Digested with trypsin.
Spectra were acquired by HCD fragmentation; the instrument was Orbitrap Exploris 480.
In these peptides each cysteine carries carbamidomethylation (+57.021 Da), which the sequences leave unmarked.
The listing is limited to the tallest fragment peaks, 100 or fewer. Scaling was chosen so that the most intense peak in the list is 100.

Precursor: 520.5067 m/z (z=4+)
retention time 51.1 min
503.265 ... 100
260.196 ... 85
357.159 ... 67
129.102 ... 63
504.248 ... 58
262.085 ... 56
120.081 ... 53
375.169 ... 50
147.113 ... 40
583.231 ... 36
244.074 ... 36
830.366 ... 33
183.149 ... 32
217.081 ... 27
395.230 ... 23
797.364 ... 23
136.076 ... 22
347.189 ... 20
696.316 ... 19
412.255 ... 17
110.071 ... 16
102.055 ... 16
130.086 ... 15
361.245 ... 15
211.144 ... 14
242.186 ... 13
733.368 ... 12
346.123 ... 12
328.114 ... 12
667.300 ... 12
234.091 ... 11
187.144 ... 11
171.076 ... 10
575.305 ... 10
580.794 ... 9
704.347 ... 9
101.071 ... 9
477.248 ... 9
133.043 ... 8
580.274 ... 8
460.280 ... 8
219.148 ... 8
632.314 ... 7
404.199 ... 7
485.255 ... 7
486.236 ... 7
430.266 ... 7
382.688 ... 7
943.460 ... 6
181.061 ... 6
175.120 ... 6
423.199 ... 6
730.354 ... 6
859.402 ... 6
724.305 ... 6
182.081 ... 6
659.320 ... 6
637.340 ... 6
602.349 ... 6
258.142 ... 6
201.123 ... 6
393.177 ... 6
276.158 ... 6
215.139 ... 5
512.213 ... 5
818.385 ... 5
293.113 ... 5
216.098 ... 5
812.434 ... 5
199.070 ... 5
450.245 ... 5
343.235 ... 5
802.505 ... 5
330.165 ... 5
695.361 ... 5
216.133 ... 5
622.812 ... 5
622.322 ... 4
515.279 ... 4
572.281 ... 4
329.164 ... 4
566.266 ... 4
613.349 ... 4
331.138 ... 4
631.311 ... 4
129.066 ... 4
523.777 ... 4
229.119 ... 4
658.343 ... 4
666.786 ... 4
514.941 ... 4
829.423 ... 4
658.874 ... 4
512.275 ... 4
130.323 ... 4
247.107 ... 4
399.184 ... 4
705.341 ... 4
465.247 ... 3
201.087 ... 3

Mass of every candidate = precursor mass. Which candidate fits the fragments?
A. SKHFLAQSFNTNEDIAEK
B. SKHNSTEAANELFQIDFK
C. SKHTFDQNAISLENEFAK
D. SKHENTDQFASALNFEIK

The answer is SKHFLAQSFNTNEDIAEK, option A.

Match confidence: high, 99%
Ions assigned: 147.113 is y1 | 276.158 is y2 | 347.189 is y3 | 460.280 is y4 | 575.305 is y5 | 704.347 is y6 | 818.385 is y7 | 216.133 is b2 | 613.349 is b5 | 812.434 is b7 | 450.245 is b8^2 | 523.777 is b9^2 | 580.794 is b10^2 | 631.311 is b11^2 | 129.102 is y1-H2O | 130.086 is y1-NH3 | 258.142 is y2-H2O | 330.165 is y3-NH3 | 572.281 is b10-NH3^2 | 622.322 is b11-H2O^2 | 622.812 is b11-NH3^2 | 101.071 is immonium Q | 102.055 is immonium E | 110.071 is immonium H | 120.081 is immonium F